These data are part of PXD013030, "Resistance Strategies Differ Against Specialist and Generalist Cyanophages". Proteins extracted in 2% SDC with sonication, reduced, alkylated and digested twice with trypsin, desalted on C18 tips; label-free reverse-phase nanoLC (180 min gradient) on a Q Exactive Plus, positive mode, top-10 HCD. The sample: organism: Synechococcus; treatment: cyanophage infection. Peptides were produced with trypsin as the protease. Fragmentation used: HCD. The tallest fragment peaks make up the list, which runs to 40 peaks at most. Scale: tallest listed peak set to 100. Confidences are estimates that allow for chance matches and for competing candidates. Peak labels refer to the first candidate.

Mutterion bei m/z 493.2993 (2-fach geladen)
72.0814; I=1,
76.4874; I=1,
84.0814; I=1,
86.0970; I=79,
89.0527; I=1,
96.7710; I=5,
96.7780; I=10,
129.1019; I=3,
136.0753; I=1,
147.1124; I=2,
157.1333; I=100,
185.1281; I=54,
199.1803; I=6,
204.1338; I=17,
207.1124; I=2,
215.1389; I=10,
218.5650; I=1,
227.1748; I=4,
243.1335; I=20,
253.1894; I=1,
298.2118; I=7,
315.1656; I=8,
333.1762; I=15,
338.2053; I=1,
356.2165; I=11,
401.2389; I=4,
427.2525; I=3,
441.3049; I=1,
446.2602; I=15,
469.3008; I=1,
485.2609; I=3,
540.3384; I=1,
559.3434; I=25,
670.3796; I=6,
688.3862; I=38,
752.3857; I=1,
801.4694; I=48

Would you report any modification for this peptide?
No reportable modification.

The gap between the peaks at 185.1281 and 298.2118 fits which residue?
Observed difference: 113.0837. Matching residue: leucine or isoleucine (L/I). Residue mass: 113.0841.

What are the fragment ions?
147.1124 → y1
204.1338 → y2
333.1762 → y3
446.2602 → y4
559.3434 → y5
688.3862 → y6
801.4694 → y7
401.2389 → y7(2+)
185.1281 → b2
298.2118 → b3
427.2525 → b4
540.3384 → b5
129.1019 → y1-H2O
315.1656 → y3-H2O
670.3796 → y6-H2O
157.1333 → a2
199.1803 → int(LL-CO)
215.1389 → int(LE-CO)
227.1748 → int(LL)
243.1335 → int(LE)
338.2053 → int(LLE-H2O)
356.2165 → int(LLE)
469.3008 → int(LLEL)
485.2609 → int(ELLE)
84.0814 → imm K-NH3
86.0970 → imm L/I

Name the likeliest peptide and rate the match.
1. ALLELLEGK, near certain

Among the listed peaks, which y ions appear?
y1, y2, y3, y4, y5, y6 and y7.

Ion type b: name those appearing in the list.
b2, b3, b4 and b5.